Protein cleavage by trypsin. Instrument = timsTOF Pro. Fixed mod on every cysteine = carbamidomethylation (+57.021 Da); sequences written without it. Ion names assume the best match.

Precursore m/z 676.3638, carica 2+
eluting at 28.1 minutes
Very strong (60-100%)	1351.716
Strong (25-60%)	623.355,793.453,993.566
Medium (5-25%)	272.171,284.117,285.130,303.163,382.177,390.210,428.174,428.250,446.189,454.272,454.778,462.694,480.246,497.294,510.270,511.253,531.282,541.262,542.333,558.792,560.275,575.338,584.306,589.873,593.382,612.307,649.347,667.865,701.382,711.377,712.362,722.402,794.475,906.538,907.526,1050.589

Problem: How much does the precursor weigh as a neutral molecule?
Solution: It comes to 1350.713 Da, via (m/z − 1.00728) × 2.

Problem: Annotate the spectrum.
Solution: y3 at 382.177, y4 at 510.270, y5 at 623.355, y7 at 793.453, y8 at 906.538, y9 at 993.566, y9++ at 497.294, y10 at 1050.589, y11++ at 575.338, b5 at 446.189, b5-H2O at 428.174, b6-H2O at 541.262, b7-H2O at 612.307, b8-H2O at 711.377

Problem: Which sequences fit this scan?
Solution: DSVGSLAVIKPHE - 99%

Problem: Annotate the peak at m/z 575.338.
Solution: Assignment for m/z 575.338: y11++, i.e. the last 11 residues (VGSLAVIKPHE), charge 2+.

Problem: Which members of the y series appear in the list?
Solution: y3, y4, y5, y7, y8, y9, y10 and y11.

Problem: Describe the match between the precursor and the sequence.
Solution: The deviation from the calculated m/z of 676.3644 is -0.9 ppm.

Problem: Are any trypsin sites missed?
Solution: No, none.